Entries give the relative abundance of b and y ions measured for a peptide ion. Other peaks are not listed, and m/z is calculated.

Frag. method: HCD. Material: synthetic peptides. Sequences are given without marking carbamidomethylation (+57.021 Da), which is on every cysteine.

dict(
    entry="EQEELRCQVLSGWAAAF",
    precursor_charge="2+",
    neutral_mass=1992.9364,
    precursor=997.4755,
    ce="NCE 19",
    x=[879.417, 843.899, 914.936, 1285.620, 808.380, 1172.536, 709.330, 1372.653, 822.414, 785.379, 379.198, 1615.753, 1429.674, 715.341, 237.123, 622.298, 1073.468, 308.160, 565.277, 686.830, 166.086, 1686.790, 1365.673, 643.314, 945.409, 921.483, 258.108, 586.772, 387.151, 1209.572, 868.925, 1478.757, 516.194, 1607.800, 804.404, 1736.842, 1757.828, 537.238],
    RelativeIntensity=[1000, 818, 797, 356, 314, 252, 190, 177, 172, 149, 149, 147, 106, 98, 95, 86, 74, 60, 56, 48, 48, 46, 41, 39, 26, 26, 25, 22, 21, 20, 19, 18, 16, 14, 13, 12, 9, 8],
    annotation=["b15++", "b14++", "b16++", "b10", "b13++", "b9", "y7", "b11", "y8", "b6", "y4", "b13", "b12", "b12++", "y2", "y6", "b8", "y3", "y5", "b11++", "y1", "b14", "y12", "b10++", "b7", "y9", "b2", "b9++", "b3", "y11", "y15++", "y13", "b4", "y14", "y14++", "y15", "b15", "b8++"]
)

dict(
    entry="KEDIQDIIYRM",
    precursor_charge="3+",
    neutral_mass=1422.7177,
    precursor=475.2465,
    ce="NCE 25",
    x=[582.307, 729.341, 469.223, 842.425, 810.418, 486.256, 365.174, 291.657, 307.661, 614.314, 695.391, 348.199, 150.058, 421.716, 306.159, 373.172, 637.841, 258.145, 235.115, 469.742, 955.509, 478.258],
    RelativeIntensity=[1000, 690, 615, 191, 170, 162, 146, 112, 83, 82, 79, 47, 38, 35, 33, 22, 16, 15, 14, 12, 6, 4],
    annotation=["y4", "b6", "y3", "b7", "y6", "b4", "b6++", "y4++", "b5++", "b5", "y5", "y5++", "y1", "b7++", "y2", "b3", "b10++", "b2", "y3++", "y7++", "b8", "b8++"]
)

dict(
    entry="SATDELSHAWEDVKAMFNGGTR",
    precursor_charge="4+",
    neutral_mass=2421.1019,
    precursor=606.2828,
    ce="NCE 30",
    x=[755.352, 721.669, 159.076, 853.398, 540.785, 782.361, 683.327, 651.321, 903.423, 504.242, 504.252, 791.378, 755.859, 491.250, 779.031, 662.819, 598.298, 750.004, 390.210, 640.312, 859.907, 573.607, 981.493, 602.618, 260.124, 959.965, 175.119],
    RelativeIntensity=[1000, 320, 319, 285, 271, 174, 165, 156, 139, 123, 123, 121, 119, 112, 95, 88, 82, 82, 75, 71, 70, 49, 42, 42, 41, 38, 25],
    annotation=["y20+++", "y19+++", "b2", "y8", "y10++", "y7", "y18+++", "y6", "y16++", "y13+++", "y5", "y14++", "y13++", "y9++", "y21+++", "y12++", "y11++", "b21+++", "y4", "y17+++", "y15++", "y15+++", "y9", "y16+++", "b3", "y17++", "y1"]
)

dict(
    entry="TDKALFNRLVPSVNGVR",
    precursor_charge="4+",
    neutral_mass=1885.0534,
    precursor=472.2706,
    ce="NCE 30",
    x=[445.252, 579.835, 671.878, 331.209, 530.301, 175.119, 544.320, 473.759, 631.352, 364.706, 571.321, 416.214, 529.298, 628.362, 223.130, 1158.663, 217.082, 728.405, 353.870, 345.177, 274.187, 386.893, 316.175, 316.180, 721.412, 272.664, 557.334, 1059.595, 453.261, 676.366, 448.254, 679.389, 605.854, 419.243, 414.240, 166.108, 946.510, 538.298],
    RelativeIntensity=[1000, 636, 329, 323, 262, 128, 118, 83, 80, 66, 62, 57, 54, 52, 45, 44, 34, 32, 31, 31, 30, 28, 26, 26, 25, 20, 18, 16, 15, 14, 12, 8, 7, 7, 6, 5, 5, 4],
    annotation=["y4", "b10++", "b12++", "y3", "b9++", "y1", "y5", "b8++", "y6", "y7++", "b16+++", "b4", "b5", "b11++", "y4++", "b10", "b2", "y7", "b9+++", "b3", "y2", "b10+++", "b8+++", "y6++", "b13++", "y5++", "y15+++", "b9", "y12+++", "b6", "b12+++", "y12++", "y11++", "b11+++", "y8++", "y3++", "b8", "b15+++"]
)